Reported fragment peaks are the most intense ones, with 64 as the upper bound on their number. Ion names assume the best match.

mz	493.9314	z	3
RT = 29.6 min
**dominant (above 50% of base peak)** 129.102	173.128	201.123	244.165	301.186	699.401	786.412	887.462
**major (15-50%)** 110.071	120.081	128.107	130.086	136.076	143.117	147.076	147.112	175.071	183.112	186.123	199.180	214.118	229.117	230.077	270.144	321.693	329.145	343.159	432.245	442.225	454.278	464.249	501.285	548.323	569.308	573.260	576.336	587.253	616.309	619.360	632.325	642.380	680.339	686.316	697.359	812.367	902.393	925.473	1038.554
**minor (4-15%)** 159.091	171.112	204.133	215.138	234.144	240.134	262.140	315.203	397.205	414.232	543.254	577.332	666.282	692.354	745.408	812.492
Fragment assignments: 147.11 (y1 +K) | 454.28 (y4 +GHI) | 569.31 (y5 +D) | 697.36 (y6 +Q) | 925.47 (y8 +LD) | 1038.55 (y9 +L) | 229.12 (b2 +LD) | 343.16 (b3 +N) | 442.23 (b4 +V) | 129.10 (y1-H2O) | 130.09 (y1-NH3) | 680.34 (y6-NH3) | 201.12 (a2) | 414.23 (a4) | 329.15 (internal DNV) | 110.07 (imm H)
Possible sequences:
#1 LDNVLLDQDGHIK [very strong, 99%]
Monoisotopic mass: 1478.7729 Da | Error: -0.4 ppm | Matched intensity: 27% | Backbone bonds with an ion: 8 of 12 | Source protein: protein kinase C (NEZAVI_LOCUS15879, A0A9P0HV67) | Residues: 341-353 | Observed mass: 1478.772 Da | Residues whose order the peaks leave open: L1-D2, L6-D7, G10-I12

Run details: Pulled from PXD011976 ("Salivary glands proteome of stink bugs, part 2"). Source organism: Nezara viridula. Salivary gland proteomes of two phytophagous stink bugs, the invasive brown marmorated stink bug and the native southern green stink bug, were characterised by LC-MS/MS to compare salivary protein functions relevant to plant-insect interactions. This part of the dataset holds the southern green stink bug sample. Enzyme used for proteolysis: trypsin. Acquisition instrument: Q Exactive Plus.